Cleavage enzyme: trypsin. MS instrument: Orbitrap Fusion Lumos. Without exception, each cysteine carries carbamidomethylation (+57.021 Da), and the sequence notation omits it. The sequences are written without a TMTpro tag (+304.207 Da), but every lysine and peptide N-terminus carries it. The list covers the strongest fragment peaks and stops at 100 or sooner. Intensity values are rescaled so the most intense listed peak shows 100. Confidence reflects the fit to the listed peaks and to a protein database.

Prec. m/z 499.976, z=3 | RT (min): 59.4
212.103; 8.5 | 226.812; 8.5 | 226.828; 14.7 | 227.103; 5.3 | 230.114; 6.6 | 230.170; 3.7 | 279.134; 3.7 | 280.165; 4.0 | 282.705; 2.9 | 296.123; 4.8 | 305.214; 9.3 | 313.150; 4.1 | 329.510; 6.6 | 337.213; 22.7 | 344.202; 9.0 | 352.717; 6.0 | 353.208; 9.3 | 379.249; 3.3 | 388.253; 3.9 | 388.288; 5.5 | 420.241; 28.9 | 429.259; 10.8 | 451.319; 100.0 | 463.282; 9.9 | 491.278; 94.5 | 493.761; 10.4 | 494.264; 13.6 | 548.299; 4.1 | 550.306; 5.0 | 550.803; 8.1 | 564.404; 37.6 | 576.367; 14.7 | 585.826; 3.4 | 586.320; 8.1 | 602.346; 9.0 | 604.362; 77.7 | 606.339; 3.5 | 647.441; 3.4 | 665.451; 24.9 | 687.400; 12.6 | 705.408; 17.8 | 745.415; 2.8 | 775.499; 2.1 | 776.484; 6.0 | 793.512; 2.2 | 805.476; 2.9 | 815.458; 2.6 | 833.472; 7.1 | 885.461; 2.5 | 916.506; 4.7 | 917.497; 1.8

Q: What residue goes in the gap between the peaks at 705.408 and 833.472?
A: Peak-to-peak difference 128.064; matches glutamine (Q), residue mass 128.059.

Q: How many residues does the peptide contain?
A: Residue count: 8.

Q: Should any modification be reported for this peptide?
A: Modifications to report: none.

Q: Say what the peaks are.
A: {"451.319": "y1", "564.404": "y2", "282.705": "y2++", "665.451": "y3", "793.512": "y4", "420.241": "b1", "491.278": "b2", "604.362": "b3", "705.408": "b4", "833.472": "b5", "647.441": "y3-H2O", "775.499": "y4-H2O", "776.484": "y4-NH3", "388.253": "y4-H2O++", "687.400": "b4-H2O", "815.458": "b5-H2O", "916.506": "b6-H2O", "917.497": "b6-NH3", "463.282": "a2", "576.367": "a3", "805.476": "a5", "212.103": "int. TQ-H2O", "230.114": "int. TQ", "305.214": "whole tag"}

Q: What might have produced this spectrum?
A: DAITQTLK
Chance of being right: 99%

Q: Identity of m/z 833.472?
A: The peak at m/z 833.472 is assigned to b5, which represents the first 5 residues (DAITQ), charge 1+.

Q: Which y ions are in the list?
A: y1, y2, y3 and y4.

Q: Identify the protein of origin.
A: UDP-N-acetylmuramoyl-L-alanyl-D-glutamate--2,6-diaminopimelate ligase (murE, Q6MIF4), residues 448 to 455.